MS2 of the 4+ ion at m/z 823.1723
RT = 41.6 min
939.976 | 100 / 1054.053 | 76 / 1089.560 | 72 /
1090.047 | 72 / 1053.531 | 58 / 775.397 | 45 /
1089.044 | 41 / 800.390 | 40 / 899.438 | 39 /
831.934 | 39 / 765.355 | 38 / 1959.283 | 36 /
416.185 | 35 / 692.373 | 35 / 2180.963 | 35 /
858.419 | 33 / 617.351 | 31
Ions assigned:
y6: 617.351
y16^2+: 775.397
y17^2+ +L: 831.934
y19^2+ +TD: 939.976
y21^2+ +NL: 1053.531
y22^2+ +A: 1089.044
b4: 416.185
b8: 800.390
b9 +V: 899.438
Peptide candidates:
1. NVSDPSSLVTLANLTDLATMESTGAIAGGMKPK, 0.90
PTMs: none
Precursor mass error: +0.6 ppm
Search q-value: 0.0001
Taxon: Myxococcus xanthus
Observed mass: 3288.660 Da

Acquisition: The sample originates from Myxococcus xanthus DK 1622. Digestion protease: trypsin. MS instrument: Orbitrap Exploris 480 | fragmentation: HCD.